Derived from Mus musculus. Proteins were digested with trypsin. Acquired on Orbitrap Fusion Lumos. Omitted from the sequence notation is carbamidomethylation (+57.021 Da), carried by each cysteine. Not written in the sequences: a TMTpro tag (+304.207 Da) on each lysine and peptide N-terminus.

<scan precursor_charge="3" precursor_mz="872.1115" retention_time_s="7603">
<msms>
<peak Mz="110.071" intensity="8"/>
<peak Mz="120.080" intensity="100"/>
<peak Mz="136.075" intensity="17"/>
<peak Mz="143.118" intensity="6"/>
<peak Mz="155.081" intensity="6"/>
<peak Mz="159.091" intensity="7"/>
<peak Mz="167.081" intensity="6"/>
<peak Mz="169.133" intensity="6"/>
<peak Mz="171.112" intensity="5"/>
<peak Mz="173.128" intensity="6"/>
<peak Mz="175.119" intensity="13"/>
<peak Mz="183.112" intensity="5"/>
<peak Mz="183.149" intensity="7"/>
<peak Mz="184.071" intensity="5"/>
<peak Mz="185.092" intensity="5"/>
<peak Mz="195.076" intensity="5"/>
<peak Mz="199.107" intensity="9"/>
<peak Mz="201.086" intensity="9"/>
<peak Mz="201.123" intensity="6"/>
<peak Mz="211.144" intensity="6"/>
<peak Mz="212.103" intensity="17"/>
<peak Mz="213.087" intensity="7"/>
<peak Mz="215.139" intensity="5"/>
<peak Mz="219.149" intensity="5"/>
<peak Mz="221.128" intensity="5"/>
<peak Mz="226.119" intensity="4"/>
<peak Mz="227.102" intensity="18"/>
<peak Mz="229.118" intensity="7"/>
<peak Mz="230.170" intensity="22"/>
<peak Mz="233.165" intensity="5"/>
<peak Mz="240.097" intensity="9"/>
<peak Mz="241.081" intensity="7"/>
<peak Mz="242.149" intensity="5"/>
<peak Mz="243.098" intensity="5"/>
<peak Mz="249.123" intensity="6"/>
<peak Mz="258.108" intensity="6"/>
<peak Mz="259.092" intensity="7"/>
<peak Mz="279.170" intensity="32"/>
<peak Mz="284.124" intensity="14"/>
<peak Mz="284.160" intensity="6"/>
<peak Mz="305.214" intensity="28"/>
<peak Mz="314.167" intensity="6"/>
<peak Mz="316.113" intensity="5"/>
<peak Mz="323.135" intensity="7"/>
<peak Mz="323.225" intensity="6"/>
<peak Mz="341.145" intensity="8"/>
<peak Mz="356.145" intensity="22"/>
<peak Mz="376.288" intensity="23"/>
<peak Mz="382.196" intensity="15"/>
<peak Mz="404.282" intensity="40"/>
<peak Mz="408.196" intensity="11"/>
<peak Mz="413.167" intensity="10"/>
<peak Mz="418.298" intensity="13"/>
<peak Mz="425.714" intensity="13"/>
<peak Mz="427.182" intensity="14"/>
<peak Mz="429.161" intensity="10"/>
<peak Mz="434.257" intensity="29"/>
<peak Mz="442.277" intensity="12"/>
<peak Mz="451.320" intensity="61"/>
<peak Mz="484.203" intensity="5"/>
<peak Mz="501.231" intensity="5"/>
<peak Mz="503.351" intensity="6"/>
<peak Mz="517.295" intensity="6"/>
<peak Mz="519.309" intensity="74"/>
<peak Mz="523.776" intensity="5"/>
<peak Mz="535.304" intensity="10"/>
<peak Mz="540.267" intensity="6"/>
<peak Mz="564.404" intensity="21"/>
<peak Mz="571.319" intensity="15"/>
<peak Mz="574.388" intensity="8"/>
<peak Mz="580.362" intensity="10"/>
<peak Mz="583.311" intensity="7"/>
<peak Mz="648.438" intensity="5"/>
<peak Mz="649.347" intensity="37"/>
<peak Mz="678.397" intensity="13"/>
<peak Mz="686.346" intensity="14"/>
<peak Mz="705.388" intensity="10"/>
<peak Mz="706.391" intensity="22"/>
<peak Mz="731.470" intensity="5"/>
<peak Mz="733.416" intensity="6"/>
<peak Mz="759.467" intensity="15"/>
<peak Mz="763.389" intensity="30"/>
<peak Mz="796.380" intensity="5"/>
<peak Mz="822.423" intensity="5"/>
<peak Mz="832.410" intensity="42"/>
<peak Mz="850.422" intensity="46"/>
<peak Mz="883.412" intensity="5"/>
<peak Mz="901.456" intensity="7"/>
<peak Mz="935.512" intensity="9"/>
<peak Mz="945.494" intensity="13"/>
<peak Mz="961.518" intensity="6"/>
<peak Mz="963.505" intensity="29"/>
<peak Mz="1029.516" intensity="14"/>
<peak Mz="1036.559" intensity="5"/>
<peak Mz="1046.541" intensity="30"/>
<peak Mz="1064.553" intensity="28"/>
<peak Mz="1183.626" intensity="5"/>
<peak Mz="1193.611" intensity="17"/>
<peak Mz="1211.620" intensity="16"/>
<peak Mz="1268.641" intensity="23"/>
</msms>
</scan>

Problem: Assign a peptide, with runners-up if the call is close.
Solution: ETNNSLTFGPEEALAEQTVFL
P(correct): 99%

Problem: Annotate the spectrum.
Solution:
  120.080 imm(F)
  850.422 b5
  832.410 b5-18
  649.347 b3
  279.170 y2
  763.389 b4
  1046.541 b7-18
  963.505 b6
  434.257 b1
  1064.553 b7
  305.214 tag ion
  1268.641 b9
  356.145 internal PEE
  1193.611 b8-18
  1211.620 b8
  427.182 internal PEEA
  284.124 internal GPE
  945.494 b6-18
  413.167 internal GPEE
  535.304 b2
  935.512 a6
  517.295 b2-18
  540.267 internal PEEAL
  1183.626 a8
  822.423 a5
  1036.559 a7

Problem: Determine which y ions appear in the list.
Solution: y2.

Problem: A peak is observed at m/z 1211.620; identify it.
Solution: You are looking at b8 at m/z 1211.620, which corresponds to the first 8 residues (ETNNSLTF), charge 1+.

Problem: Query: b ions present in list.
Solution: b1, b2, b3, b4, b5, b6, b7, b8 and b9.

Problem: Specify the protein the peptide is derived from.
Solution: T-lymphocyte activation antigen CD80 (Cd80, Q00609), residues 286 to 306 (not unique: other genes encoding it, 1).